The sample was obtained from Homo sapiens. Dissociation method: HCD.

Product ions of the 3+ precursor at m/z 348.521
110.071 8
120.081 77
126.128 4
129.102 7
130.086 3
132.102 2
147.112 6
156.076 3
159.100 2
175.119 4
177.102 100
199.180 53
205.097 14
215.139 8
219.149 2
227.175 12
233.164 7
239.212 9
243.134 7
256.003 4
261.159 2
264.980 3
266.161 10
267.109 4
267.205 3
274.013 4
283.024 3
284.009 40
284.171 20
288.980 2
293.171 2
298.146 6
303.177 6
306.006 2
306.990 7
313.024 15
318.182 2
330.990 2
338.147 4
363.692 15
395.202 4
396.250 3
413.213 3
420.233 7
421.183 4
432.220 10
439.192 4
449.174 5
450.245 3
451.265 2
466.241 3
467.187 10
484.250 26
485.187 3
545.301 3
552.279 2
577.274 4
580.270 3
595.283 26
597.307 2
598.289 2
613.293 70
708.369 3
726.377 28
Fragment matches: immonium H (110.071) | immonium F (120.081) | y1-H2O (129.102) | y1-NH3 (130.086) | y1 (147.112) | a2 (177.102) | int. II-CO (199.180) | b2 (205.097) | int. IE-CO (215.139) | int. II (227.175) | int. FI-CO (233.164) | int. IE (243.134) | int. FI (261.159) | y2-H2O (266.161) | int. EH (267.109) | y2 (284.171) | y5-H2O^2 (298.146) | b3 (318.182) | int. AEH (338.147) | y6^2 (363.692) | y3-H2O (395.202) | y3 (413.213) | y7^2 (420.233) | y4-H2O (466.241) | int. EAEH (467.187) | y4 (484.250) | y5-H2O (595.283) | y5 (613.293) | y6-H2O (708.369) | y6 (726.377)
Best match: GFIIEAEHK
Est. probability: 99%
Formula: C48H74N12O14; Matched intensity: 76%; Bonds covered: 7 of 8; Source protein: Thioredoxin domain-containing protein 3 (NME8, Q8N427); Taxon: Homo sapiens; Order not shown by the fragments: G1-F2